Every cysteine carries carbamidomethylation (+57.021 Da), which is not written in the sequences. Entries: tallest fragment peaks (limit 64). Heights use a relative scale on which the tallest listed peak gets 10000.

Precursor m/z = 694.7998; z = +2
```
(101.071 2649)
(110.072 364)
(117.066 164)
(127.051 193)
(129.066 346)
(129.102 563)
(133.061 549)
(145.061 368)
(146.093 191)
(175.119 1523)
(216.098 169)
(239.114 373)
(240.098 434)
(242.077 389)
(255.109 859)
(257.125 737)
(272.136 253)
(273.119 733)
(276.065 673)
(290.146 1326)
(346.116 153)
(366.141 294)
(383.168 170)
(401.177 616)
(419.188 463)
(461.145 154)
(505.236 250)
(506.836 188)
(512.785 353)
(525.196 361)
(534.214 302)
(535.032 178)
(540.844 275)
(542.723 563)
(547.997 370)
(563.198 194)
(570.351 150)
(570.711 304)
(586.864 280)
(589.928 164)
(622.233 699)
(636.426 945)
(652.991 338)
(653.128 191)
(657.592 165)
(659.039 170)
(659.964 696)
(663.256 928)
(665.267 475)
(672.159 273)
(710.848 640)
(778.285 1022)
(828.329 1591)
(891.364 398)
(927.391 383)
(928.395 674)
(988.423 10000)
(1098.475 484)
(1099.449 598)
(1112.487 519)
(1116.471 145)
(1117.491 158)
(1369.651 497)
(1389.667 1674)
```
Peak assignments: 101.07 [imm Q], 117.07 [a2], 127.05 [b2-H2O], 145.06 [b2], 175.12 [y1], 216.10 [SQ internal], 255.11 [b3-H2O], 257.13 [QQ internal], 272.14 [y2-H2O], 273.12 [b3], 290.15 [y2], 383.17 [b4-H2O], 401.18 [b4], 419.19 [y3], 534.21 [y4], 663.26 [y5], 778.29 [y6], 891.36 [y7], 988.42 [y8], 1098.48 [y9-H2O], 1099.45 [b10], 1116.47 [y9]
Matches:
  GSQQPLDEDEDR | 99%
Elemental formula: C54H85N17O26 | Theoretical neutral mass: 1387.5852 Da | Bond coverage: 10 of 11 | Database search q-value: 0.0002 | Measured neutral mass: 1387.585 Da | Stretches of unproven order: G1-S2

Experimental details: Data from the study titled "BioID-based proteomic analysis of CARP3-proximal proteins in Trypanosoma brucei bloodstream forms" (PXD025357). Taxonomy: Trypanosoma brucei. Experimental condition: material: cells; time: bloodstream form. Cleaved with trypsin. The mass spectrometer used for acquisition was Q Exactive. Processing: isotope clusters collapsed and converted to charge 1; other peaks left as measured.